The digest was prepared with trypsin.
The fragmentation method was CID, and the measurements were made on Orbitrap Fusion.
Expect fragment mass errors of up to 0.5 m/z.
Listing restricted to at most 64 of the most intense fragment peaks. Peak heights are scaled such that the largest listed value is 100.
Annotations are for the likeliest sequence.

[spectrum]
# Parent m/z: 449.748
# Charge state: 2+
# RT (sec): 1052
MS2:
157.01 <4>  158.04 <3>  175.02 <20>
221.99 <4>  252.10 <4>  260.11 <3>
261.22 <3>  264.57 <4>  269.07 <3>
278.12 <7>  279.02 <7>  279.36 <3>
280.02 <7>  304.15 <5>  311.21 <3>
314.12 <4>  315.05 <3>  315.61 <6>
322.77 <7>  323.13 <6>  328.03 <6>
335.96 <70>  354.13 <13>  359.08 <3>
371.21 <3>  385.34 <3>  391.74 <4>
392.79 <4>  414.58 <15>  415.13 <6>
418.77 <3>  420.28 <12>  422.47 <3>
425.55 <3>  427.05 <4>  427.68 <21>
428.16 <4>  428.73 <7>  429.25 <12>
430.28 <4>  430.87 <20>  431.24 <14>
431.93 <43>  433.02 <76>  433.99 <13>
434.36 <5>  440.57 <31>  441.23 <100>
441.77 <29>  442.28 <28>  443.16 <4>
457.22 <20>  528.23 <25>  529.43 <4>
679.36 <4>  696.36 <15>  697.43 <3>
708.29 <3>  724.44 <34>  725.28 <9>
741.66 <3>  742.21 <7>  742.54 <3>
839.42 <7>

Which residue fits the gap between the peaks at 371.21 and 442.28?
Peak-to-peak difference 71.07; matches alanine (A), residue mass 71.04.

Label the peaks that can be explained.
175.02 y1 +R, 371.21 y3 +PV, 442.28 y4 +A, 457.22 b4, 528.23 b5 +A, 724.44 b7 +PV, 311.21 b3-NH3, 429.25 a4, 696.36 a7, 440.57 prec-H2O++, 443.16 y4 M+1, 725.28 b7 M+1

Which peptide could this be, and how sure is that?
RGNEAPVR
Probability correct: 0.95

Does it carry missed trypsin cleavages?
The chain stayed uncut after R1, which makes 1.

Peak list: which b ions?
b4, b5 and b7.

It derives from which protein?
Protein ESSENTIAL FOR POTEXVIRUS ACCUMULATION 1 (EXA1, Q9FMM3), residues 430 to 437 (not unique: other genes encoding it, 4).

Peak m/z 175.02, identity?
m/z: 175.02 | Ion: y1 | Description: the last residue (R), charge 1+